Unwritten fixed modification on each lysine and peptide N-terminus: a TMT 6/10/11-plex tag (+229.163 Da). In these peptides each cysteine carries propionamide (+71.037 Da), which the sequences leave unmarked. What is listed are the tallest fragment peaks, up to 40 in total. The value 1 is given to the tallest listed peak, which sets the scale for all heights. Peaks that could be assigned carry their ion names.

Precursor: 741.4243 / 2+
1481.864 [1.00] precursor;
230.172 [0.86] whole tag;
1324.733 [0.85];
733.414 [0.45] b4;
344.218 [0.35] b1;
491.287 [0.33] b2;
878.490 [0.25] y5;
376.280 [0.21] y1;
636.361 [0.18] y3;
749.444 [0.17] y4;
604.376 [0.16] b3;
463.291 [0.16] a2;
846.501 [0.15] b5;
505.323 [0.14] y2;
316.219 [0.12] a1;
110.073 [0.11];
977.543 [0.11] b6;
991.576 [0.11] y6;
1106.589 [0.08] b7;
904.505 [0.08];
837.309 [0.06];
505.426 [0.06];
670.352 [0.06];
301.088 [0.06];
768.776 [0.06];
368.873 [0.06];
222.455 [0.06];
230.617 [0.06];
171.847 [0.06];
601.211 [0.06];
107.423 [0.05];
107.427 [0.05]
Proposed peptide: NFIELMEK
Confidence in the match: very strong, 99%
PTMs: only the fixed ones
Molecular formula: C62[13C]8H114N12[15N]2O18S
Theoretical neutral mass: 1480.8365 Da
Precursor mass error: -1.7 ppm
Species: Mus musculus
Neutral mass: 1480.834 Da

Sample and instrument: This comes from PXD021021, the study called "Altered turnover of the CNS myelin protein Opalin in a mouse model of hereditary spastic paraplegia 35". Sample organism: Mus musculus. The sample: material: brain myelin; mixed conditions: wild type and FA2H knockout at 6, 13 and 17 months. The sample was digested using trypsin. The instrument used was LTQ Orbitrap Velos. Processing: isotope clusters collapsed and converted to charge 1; other peaks left as measured.